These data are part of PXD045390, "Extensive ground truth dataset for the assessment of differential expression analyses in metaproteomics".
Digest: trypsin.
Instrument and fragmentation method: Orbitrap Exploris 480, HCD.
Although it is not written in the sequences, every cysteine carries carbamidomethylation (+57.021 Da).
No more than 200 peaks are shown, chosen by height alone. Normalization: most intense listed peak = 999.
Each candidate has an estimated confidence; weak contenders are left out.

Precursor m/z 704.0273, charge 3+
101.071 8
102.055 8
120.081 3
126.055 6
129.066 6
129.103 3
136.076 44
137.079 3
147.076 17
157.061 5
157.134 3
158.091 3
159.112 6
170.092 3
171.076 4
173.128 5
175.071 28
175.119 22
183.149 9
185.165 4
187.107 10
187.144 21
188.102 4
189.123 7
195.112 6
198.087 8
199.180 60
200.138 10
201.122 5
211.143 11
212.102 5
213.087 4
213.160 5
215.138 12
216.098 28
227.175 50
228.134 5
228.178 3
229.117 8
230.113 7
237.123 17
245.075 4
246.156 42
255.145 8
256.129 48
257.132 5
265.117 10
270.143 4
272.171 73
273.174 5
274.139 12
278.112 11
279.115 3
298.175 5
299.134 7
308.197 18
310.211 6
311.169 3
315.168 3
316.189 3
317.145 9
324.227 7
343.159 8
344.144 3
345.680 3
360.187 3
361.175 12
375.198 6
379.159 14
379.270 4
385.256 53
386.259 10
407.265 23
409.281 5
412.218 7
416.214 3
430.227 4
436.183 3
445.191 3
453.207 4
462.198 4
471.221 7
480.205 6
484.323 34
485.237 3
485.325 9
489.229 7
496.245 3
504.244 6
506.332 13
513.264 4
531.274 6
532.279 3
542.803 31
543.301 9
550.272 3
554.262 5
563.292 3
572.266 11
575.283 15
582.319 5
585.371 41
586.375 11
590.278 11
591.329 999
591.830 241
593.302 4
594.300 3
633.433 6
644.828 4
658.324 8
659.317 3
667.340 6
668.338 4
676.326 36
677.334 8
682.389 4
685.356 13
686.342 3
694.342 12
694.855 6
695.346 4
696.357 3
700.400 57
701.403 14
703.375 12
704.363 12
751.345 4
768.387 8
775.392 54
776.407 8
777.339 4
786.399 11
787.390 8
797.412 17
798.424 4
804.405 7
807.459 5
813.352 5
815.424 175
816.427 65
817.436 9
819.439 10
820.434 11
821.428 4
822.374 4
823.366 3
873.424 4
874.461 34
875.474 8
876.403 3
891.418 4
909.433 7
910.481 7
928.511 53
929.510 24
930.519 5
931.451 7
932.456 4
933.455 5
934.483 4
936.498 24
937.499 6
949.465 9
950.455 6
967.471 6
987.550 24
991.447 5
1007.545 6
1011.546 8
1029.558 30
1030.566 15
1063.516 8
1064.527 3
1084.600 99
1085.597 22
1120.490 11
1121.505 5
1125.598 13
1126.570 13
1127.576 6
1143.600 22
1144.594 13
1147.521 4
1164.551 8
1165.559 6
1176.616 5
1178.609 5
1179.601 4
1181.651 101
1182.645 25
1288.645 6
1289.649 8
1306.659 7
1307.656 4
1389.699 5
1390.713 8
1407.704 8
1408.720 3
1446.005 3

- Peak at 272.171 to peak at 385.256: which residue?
  The gap amounts to 113.085; the matching residue is leucine or isoleucine (L/I) at residue mass 113.084.

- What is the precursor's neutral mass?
  2109.060 Da, i.e. (m/z − 1.00728) × 3.

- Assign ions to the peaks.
  815.424 [y7]; 272.171 [y2]; 816.427 [y7 iso1]; 700.400 [y6]; 385.256 [y3]; 928.511 [y8]; 256.129 [b3-18]; 136.076 [immonium Y]; 585.371 [y5]; 484.323 [y4]; 1029.558 [y9]; 175.071 [b2]; 929.510 [y8 iso1]; 1143.600 [y10]; 175.119 [y1]; 147.076 [a2]; 797.412 [y7-18]; 1030.566 [y9 iso1]; 701.403 [y6 iso1]; 379.159 [int. TYN]; 1125.598 [y10-18]; 1126.570 [y10-17]; 1144.594 [y10 iso1]; 685.356 [b7-18]; 361.175 [b4]; 274.139 [b3]; 786.399 [b8-18]; 572.266 [b6-18]; 586.375 [y5 iso1]; 590.278 [b6]; 386.259 [y3 iso1]; 317.145 [int. SQT]; 949.465 [b9-18]; 817.436 [y7 iso2]; 485.325 [y4 iso1]; 1011.546 [y9-18]; 101.071 [immonium Q]; 1164.551 [b11-18]; 343.159 [b4-18]; 1390.713 [y12-18 iso1]; 1407.704 [y12]; 1289.649 [y11-18 iso1]; 255.145 [y2-17]; 471.221 [b5-18]; 804.405 [b8]; 299.134 [int. SQT-18]; 1306.659 [y11]; 489.229 [b5]; 1288.645 [y11-18]; 1165.559 [b11-18 iso1]; 967.471 [b9]; 480.205 [int. TYNT]; 310.211 [int. VLP]; 1127.576 [y10-17 iso1]; 273.174 [y2 iso1]; 157.061 [b2-18]; 298.175 [int. TLT-18]; 257.132 [b3-18 iso1]; 1389.699 [y12-18]; 930.519 [y8 iso2]; 682.389 [y6-18]; 644.828 [y11-18^2]; 1307.656 [y11 iso1]; 430.227 [int. SQTL]; 416.214 [int. VSQT]; 344.144 [int. LDD]; 137.079 [immonium Y iso1]; 316.189 [int. TLT]; 315.168 [int. VSQ]; 445.191 [int. TLDD]; 158.091 [y1-17]

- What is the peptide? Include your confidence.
  SSVSQTLTYNTLDDTVLPR (confidence 0.99)
Further peaks fit a co-eluting peptide: LLPPLVVTAEEAR/2 at m/z 704.41, with 227.175 [b2]; 246.156 [y2]; 324.227 [b3]; 375.198 [y3]; 504.244 [y4]; 633.433 [b6]; 676.326 [y6]; 775.392 [y7]; 874.461 [y8]; 987.550 [y9]; 1084.600 [y10]; 1181.651 [y11]